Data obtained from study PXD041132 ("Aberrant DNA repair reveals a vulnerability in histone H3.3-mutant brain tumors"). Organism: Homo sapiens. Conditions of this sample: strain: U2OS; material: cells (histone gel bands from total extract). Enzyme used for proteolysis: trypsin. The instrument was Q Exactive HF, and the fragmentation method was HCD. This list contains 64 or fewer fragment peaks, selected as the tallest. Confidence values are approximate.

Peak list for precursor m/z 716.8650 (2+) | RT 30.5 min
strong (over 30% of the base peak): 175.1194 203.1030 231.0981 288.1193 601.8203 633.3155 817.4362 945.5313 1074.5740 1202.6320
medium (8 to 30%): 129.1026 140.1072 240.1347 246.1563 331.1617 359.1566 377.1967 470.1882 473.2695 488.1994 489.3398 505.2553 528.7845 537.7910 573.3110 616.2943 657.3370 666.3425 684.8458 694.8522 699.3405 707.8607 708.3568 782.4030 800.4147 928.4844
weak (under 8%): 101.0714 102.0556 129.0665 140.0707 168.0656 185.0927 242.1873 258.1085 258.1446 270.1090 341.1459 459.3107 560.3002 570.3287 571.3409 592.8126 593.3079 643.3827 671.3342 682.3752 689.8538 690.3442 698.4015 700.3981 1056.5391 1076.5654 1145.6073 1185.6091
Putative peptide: TEGAEKK[+56.0262]QQMAR
How sure: very likely, 90%
Formula: C58H101N19O21S | Precursor error: +1.0 ppm | Explained intensity: 84% | Bonds covered: 11 of 11 | Protein's organism: Homo sapiens | Neutral mass: 1431.715 Da | Stretches of unproven order: none
Fragment annotation: immonium Q = 101.0714, immonium E = 102.0556, int(GA) = 129.0665, y1 = 175.1194, a2 = 203.1030, b2 = 231.0981, int(EK-18) = 240.1347, y2 = 246.1563, int(EGA) = 258.1085, int(EK) = 258.1446, b3-18 = 270.1090, b3 = 288.1193, a4 = 331.1617, b4-18 = 341.1459, b4 = 359.1566, y3 = 377.1967, b5-18 = 470.1882, y7^2+ = 473.2695, b5 = 488.1994, y4 = 505.2553, y8-18^2+ = 528.7845, y8^2+ = 537.7910, int(EKK[+56.0262]Q) = 570.3287, y9^2+ = 573.3110, y10-18^2+ = 592.8126, y10-17^2+ = 593.3079, y10^2+ = 601.8203, b6 = 616.2943, y5 = 633.3155, y11-18^2+ = 657.3370, y11^2+ = 666.3425, prec-18^2+ = 707.8607, prec-17^2+ = 708.3568, b7-18 = 782.4030, b7 = 800.4147, y6 = 817.4362, y7 = 945.5313, b9 = 1056.5391, y8 = 1074.5740, y9 = 1145.6073, y10-17 = 1185.6091, y10 = 1202.6320